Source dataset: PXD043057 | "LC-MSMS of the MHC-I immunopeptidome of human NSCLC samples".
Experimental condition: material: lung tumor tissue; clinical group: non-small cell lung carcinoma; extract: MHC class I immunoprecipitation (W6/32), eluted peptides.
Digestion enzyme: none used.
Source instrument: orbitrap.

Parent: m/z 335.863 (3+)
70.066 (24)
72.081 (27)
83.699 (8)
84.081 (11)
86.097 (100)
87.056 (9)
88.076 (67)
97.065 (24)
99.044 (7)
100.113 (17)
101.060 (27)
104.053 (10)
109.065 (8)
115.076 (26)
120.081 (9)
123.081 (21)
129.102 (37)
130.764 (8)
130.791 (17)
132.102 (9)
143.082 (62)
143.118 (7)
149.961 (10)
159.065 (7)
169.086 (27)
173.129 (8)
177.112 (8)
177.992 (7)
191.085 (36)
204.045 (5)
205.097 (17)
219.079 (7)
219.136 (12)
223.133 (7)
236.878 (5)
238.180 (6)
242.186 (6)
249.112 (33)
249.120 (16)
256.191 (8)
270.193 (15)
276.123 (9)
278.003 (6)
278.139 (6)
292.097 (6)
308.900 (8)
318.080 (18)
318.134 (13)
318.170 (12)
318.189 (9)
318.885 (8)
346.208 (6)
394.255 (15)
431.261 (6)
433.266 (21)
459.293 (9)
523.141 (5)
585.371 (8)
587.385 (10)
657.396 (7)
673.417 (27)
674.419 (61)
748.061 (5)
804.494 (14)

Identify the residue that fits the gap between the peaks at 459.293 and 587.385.
Observed difference: 128.092. Matching residue: lysine (K). Residue mass: 128.095.

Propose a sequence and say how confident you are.
SMISKLKQA
Conf.: 99%

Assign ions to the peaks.
y3 at 346.208 | y4 at 459.293 | y5 at 587.385 | y6 at 674.419 | y7(2+) at 394.255 | b2 at 219.079 | y6-NH3 at 657.396 | a2 at 191.085 | Imm-K-NH3 at 84.081 | Imm-L/I at 86.097 | Imm-M at 104.053

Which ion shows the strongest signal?
Ion Imm-L/I is the peak at m/z 86.097: the immonium ion of leucine or isoleucine.